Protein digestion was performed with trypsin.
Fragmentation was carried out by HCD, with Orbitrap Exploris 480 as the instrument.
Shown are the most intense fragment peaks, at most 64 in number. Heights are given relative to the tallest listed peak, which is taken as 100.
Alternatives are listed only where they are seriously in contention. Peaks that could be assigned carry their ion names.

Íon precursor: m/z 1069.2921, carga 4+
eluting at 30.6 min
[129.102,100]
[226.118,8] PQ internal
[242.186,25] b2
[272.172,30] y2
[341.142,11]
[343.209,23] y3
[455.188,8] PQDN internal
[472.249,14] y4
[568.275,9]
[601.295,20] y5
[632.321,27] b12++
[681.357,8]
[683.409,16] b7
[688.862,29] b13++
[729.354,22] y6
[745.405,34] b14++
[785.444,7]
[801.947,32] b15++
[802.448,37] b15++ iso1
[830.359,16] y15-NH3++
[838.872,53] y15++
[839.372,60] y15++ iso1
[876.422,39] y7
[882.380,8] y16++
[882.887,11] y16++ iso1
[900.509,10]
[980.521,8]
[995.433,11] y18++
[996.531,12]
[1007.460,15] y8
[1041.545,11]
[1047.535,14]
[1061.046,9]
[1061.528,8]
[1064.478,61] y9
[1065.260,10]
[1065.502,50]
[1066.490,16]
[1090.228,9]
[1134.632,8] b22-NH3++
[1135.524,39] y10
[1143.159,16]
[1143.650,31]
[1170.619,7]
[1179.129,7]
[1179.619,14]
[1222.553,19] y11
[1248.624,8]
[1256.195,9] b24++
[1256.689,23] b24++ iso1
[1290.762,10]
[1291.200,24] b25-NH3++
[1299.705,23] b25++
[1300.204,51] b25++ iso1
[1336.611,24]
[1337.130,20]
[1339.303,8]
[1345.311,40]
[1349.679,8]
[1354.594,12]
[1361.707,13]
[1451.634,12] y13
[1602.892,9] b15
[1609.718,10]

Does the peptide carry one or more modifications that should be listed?
Negative.

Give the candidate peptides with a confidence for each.
KLPSGVTQEGHEIILPVKISGTPESPQDNSAGMFQEEAPR, probability 99%

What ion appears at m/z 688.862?
The ion b13++ accounts for m/z 688.862: the first 13 residues (KLPSGVTQEGHEI), charge 2+.

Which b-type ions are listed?
b2, b7, b12, b13, b14, b15, b24 and b25.

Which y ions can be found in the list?
y2, y3, y4, y5, y6, y7, y8, y9, y10, y11, y13, y15, y16 and y18.